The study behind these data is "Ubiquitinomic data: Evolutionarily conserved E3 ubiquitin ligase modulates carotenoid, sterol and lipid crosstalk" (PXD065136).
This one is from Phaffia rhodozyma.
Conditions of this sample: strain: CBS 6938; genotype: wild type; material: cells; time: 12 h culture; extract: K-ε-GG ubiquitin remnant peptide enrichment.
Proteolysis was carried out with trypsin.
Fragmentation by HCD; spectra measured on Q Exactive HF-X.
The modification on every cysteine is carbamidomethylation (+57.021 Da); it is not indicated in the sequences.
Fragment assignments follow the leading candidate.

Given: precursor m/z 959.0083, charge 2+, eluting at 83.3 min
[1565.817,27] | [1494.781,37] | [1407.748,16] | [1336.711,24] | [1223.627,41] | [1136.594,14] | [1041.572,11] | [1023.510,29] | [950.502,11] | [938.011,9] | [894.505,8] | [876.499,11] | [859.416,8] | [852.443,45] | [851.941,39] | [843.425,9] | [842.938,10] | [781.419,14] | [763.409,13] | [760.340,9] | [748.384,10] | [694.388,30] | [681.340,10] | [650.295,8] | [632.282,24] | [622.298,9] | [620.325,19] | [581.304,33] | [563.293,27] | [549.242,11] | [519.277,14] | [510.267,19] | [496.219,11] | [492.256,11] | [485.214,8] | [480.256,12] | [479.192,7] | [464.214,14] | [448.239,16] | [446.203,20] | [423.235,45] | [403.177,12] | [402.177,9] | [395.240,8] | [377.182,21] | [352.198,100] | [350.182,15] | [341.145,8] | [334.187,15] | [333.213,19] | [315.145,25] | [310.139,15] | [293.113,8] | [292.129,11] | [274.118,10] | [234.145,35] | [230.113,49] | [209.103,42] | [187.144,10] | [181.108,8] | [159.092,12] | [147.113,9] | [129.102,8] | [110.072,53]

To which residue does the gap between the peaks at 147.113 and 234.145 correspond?
Difference 87.032, in line with serine (S) (residue mass 87.032).

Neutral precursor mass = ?
Subtract 1.00728 from the m/z and multiply the result by 2: 1916.002 Da.

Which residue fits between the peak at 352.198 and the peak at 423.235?
With a residue mass of 71.037, alanine (A) matches the gap of 71.037.

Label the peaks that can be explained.
  110.07 Imm-H
  129.10 y1-H2O
  147.11 y1
  181.11 internal-HA-CO
  187.14 a2
  209.10 internal-HA
  230.11 internal-QT
  234.15 y2
  333.21 y3
  334.19 b3-H2O
  352.20 b3
  395.24 a4
  423.24 b4
  448.24 y4
  492.26 b5-H2O
  510.27 b5
  519.28 y5
  563.29 b6-H2O
  581.30 b6
  620.33 y6
  694.39 b7
  748.38 y7
  763.41 b8-H2O
  781.42 b8
  842.94 y16-H2O++
  843.43 y16-NH3++
  851.94 y16++
  852.44 y16++ iso1
  859.42 y8-NH3
  876.50 b9-H2O
  894.51 b9
  950.50 p-NH3++
  1023.51 y9
  1041.57 b10
  1136.59 y10
  1223.63 y11
  1336.71 y12
  1407.75 y13
  1494.78 y14
  1565.82 y15

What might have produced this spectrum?
TLHASALSLFQQTADVSK (99%)

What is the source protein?
Glia maturation factor beta (A0A0F7SMQ7), residues 1137 to 1154.